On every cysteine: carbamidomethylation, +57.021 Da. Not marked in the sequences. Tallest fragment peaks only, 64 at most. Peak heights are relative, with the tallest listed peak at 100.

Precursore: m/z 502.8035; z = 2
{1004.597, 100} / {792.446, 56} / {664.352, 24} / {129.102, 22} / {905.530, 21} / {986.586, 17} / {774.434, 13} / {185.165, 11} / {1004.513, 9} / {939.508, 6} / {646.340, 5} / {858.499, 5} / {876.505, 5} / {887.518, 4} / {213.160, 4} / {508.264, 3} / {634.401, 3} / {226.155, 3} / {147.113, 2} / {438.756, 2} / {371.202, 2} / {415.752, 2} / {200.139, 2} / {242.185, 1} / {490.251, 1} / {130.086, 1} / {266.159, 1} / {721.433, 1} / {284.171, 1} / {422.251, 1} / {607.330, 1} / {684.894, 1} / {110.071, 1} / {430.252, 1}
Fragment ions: y1 +K (147.113), y2 +H (284.171), y3 +S (371.202), y4 +H (508.264), y5 +V (607.330), y6 +G (664.352), y7 +K (792.446), y8 +L (905.530), b2 +VL (213.160), b6 (634.401), b7 +S (721.433), b8 +H (858.499), y1-H2O (129.102), y1-NH3 (130.086), y2-H2O (266.159), y4-H2O (490.251), y6-H2O (646.340), y7-H2O (774.434), y8-H2O (887.518), a2 (185.165), parent (1004.597), LK internal (242.185), KGVH internal (422.251), imm H (110.071)
Candidate: VLKGVHSHK (confidence 99%)
Modified residues: none
Formula: C45H77N15O11
Monoisotopic mass: 1003.5927 Da
Precursor error: -0.2 ppm
Explained intensity: 86%
Bonds covered: 8 of 8
Protein: Large ribosomal subunit protein uL23 (RPL23A, P62750)
Residues: 28-36
Protein's organism: Homo sapiens
Precursor neutral mass: 1003.592 Da
Order not shown by the fragments: none

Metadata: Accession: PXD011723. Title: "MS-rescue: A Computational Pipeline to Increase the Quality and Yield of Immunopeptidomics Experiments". This sample is of Homo sapiens origin. No protease was used to prepare these peptides. Which instrument? Orbitrap Fusion Lumos.